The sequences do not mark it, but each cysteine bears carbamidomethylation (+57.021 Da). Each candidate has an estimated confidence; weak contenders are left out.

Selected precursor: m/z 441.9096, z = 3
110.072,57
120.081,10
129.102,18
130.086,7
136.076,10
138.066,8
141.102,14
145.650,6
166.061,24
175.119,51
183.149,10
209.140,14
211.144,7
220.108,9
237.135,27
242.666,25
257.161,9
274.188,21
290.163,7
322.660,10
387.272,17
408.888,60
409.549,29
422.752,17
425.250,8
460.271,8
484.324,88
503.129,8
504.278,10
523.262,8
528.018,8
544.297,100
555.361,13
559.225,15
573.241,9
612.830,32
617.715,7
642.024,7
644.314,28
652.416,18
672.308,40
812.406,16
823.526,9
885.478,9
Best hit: VHNEGLPAPIVR and a sodium ion in place of a proton (+21.982 Da), position not fixed by the fragments (0.90)
What each peak is: imm(H) at 110.072 | y1 at 175.119 | internal LP-CO at 183.149 | a2 at 209.140 | internal LP at 211.144 | b2 at 237.135 | y4++ at 242.666 | y2-NH3 at 257.161 | y2 at 274.188 | y3 at 387.272 | y11+++ at 408.888 | y4 at 484.324 | y10++ at 544.297 | y5 at 555.361 | b5 at 559.225 | y11++ at 612.830 | a6 at 644.314 | y6 at 652.416 | b6 at 672.308

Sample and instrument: Enzyme: trypsin. Measured on Q Exactive.